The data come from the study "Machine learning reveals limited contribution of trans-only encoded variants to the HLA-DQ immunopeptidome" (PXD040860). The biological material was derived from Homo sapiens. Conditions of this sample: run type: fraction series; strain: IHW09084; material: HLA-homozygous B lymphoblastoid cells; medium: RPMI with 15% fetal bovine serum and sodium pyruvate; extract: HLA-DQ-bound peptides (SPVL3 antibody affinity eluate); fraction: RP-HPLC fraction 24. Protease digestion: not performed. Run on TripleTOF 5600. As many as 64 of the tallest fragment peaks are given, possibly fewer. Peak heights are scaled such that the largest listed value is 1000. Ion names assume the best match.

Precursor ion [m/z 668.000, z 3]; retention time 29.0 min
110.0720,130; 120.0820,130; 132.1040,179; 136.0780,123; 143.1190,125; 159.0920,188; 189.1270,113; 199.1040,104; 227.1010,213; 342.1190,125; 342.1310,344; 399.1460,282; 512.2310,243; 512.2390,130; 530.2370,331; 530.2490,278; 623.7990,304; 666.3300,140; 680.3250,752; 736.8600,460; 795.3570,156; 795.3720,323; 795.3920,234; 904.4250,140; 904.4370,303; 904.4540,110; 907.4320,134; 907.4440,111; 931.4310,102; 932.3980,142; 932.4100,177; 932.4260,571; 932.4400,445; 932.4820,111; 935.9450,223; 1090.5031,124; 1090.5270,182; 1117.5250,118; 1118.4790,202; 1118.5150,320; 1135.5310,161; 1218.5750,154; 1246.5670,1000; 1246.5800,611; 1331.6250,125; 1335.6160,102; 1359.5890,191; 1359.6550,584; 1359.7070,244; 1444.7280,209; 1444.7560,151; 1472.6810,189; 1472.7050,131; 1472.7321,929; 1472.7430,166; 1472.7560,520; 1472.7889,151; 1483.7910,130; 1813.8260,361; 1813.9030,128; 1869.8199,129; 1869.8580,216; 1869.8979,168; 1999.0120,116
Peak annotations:
* 132.1040 = y1 +I
* 189.1270 = y2 +G
* 530.2490 = y5 +PED
* 795.3720 = b6
* 932.4400 = b7 +H
* 1118.5150 = b8 +W
* 1246.5800 = b9 +Q
* 623.7990 = b9^2+
* 1359.6550 = b10 +L
* 680.3250 = b10^2+
* 1472.7430 = b11 +L
* 907.4320 = b14^2+ +PED
* 935.9450 = b15^2+ +G
* 512.2390 = y5-H2O
* 904.4370 = a7
* 1090.5270 = a8
* 1218.5750 = a9
* 1444.7560 = a11
* 342.1310 = PED internal
* 110.0720 = imm(H)
* 120.0820 = imm(F)
* 136.0780 = imm(Y)
* 159.0920 = imm(W)
Top hit: YFREAQHWQLLPEDGI
Confidence: 99%
Molecular formula: C93H132N24O26; Matched intensity: 40%; Bonds covered: 8 of 15; Protein: Semaphorin-7A (SEMA7A, O75326); Organism: Homo sapiens; Precursor neutral mass: 2000.978 Da